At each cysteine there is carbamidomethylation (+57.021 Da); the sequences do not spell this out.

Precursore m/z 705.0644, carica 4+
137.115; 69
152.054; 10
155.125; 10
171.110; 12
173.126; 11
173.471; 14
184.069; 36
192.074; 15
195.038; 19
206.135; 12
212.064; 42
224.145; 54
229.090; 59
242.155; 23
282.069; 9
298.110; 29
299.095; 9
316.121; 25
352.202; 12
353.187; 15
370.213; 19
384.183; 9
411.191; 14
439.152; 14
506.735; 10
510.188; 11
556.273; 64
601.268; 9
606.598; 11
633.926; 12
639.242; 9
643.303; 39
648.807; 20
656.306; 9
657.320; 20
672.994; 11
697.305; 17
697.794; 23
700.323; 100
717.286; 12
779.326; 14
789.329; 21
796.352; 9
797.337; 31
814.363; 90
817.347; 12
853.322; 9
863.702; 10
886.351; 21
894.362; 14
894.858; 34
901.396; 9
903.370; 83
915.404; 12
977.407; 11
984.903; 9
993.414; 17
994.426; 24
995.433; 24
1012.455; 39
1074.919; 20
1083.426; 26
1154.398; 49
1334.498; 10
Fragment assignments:
y_1-H2O+	137.115
y_1+	155.125
b_2-NH3+	212.064
y_2-H2O+	224.145
b_2+	229.090
y_2+	242.155
b_3-H2O+	298.110
b_3-NH3+	299.095
b_3+	316.121
y_3-H2O+	352.202
y_3-NH3+	353.187
y_3+	370.213
b_4-H2O+	411.191
internal HEGD	439.152
y_10++	506.735
y_5+	556.273
y_6+	643.303
y_7+	700.323
y_14-NH3++	717.286
y_8-H2O+	796.352
y_8-NH3+	797.337
y_8+	814.363
b_15++	817.347
y_25+++	863.702
b_17-H2O++	894.362
b_17-NH3++	894.858
b_17++	903.370
y_9+	915.404
y_19++	977.407
b_19-H2O++	993.414
y_10-NH3+	995.433
y_10+	1012.455
y_21-NH3++	1074.919
y_21++	1083.426
Assignment: NNSLSK(+8)PDDSTEAHEGDPTNGSGEQSK(+8) (confident, 99%)
Explained intensity: 69%
Bonds covered: 14 of 26
Residues the ladder does not order: L4-K6, P7-D8, D9-E15, G16-D17, G23-E24

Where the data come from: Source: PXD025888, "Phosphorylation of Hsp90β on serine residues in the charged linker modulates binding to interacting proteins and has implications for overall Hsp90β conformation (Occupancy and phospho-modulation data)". The sample originates from Homo sapiens. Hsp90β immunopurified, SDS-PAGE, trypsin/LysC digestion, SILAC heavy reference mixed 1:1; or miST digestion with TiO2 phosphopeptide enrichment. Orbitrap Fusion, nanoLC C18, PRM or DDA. Analysis was carried out on Orbitrap Fusion.